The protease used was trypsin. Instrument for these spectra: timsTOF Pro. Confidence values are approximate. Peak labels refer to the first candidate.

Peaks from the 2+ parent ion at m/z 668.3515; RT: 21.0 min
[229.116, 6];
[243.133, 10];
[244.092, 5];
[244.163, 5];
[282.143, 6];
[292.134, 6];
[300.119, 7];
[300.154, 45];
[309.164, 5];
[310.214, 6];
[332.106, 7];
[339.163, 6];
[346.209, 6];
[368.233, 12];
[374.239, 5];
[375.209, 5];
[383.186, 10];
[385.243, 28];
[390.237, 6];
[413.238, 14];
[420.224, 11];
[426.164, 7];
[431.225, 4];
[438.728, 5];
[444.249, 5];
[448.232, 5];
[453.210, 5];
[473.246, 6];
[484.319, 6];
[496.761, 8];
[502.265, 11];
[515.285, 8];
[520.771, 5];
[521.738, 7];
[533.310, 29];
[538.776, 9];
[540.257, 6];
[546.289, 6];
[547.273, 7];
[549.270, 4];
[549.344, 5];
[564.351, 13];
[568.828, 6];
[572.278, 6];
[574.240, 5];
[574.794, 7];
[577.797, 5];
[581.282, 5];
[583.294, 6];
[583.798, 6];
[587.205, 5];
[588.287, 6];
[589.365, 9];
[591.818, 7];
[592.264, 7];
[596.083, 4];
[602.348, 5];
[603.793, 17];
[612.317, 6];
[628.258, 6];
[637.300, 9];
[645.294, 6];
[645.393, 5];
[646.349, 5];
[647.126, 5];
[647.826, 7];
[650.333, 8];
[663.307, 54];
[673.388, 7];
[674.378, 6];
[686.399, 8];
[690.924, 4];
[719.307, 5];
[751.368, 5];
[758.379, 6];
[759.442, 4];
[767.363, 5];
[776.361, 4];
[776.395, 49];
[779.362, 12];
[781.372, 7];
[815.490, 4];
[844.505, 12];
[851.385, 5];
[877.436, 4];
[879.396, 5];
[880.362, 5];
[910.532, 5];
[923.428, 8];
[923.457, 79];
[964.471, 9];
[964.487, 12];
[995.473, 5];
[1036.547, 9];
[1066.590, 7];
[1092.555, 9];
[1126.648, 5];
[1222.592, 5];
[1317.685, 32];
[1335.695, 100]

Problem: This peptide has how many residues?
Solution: The peptide has 11 residues.

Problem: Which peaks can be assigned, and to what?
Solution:
* 420.224 = y3 +SWK
* 549.270 = y4 +E
* 663.307 = y5 +N
* 776.395 = y6 +L
* 923.457 = y7 +F
* 1036.547 = y8 +L
* 583.294 = y9(2+) +E
* 1222.592 = y10 +G
* 300.154 = b3 +IGE
* 413.238 = b4 +L
* 673.388 = b6 +FL
* 645.294 = y5-H2O
* 758.379 = y6-H2O
* 282.143 = b3-H2O
* 385.243 = a4
* 645.393 = a6
* 1335.695 = precursor
* 583.798 = y9(2+) M+1

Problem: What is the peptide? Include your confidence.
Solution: IGELFLNESWK, probability 99%

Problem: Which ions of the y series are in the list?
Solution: y3, y4, y5, y6, y7, y8, y9 and y10.

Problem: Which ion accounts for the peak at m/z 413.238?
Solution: m/z 413.238 represents b4, namely the first 4 residues (IGEL), charge 1+.